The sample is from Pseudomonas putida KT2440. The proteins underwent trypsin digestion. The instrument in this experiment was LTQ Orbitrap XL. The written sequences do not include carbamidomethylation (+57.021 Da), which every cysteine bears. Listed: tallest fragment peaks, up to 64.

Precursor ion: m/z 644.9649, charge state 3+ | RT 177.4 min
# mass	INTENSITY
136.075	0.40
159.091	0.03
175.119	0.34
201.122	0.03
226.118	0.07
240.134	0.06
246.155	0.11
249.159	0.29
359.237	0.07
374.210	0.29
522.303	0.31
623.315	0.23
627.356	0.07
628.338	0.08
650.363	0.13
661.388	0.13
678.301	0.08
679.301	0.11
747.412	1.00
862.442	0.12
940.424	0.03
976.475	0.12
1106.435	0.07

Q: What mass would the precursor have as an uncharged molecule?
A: 1931.873 Da. Working: subtract the proton mass 1.00728 from the m/z, then multiply by 3.

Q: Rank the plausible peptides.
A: IYSAEDMFNDPQYLAR - 99%

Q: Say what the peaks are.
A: 136.075 (imm. Y), 175.119 (y1), 226.118 (PQ internal), 246.155 (y2), 249.159 (a2), 359.237 (y3), 374.210 (y6 2+), 522.303 (y4), 650.363 (y5), 679.301 (b6), 747.412 (y6), 862.442 (y7), 976.475 (y8)

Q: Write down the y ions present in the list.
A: y1, y2, y3, y4, y5, y6, y7 and y8.

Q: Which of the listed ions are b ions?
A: b6.